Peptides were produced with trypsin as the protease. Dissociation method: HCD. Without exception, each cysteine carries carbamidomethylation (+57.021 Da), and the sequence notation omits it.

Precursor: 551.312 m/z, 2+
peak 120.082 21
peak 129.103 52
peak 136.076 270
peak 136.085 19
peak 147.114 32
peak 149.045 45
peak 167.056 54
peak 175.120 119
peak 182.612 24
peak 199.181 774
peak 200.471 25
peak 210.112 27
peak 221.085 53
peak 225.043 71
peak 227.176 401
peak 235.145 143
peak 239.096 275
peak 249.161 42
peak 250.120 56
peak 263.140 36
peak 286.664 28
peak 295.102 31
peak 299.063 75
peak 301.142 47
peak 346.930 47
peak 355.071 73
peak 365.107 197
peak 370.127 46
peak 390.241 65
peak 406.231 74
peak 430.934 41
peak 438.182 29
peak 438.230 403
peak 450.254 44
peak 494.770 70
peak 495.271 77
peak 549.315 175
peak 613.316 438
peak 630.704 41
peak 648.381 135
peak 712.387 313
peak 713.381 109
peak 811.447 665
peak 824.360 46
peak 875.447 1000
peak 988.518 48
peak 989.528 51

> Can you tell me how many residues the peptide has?
8 residues in total.

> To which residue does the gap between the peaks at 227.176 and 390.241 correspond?
The two peaks differ by 163.065; this matches tyrosine (Y), residue mass 163.063.

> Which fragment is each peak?
175.120 (y1 +R) | 450.254 (y3 +M(ox)K) | 613.316 (y4 +Y) | 712.387 (y5 +V) | 875.447 (y6 +Y) | 438.230 (y6 2+) | 494.770 (y7 2+ +I) | 227.176 (b2 +II) | 390.241 (b3 +Y) | 549.315 (y4-CH4SO) | 811.447 (y6-CH4SO) | 406.231 (y6-CH4SO 2+) | 199.181 (a2) | 235.145 (int(YV-CO)) | 263.140 (int(YV)) | 136.076 (immonium Y) | 495.271 (y7 2+ isotope)

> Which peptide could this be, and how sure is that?
IIYVYM(ox)KR (confidence 0.99)

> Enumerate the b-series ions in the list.
b2 and b3.

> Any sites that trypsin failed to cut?
1, C-terminal to K7.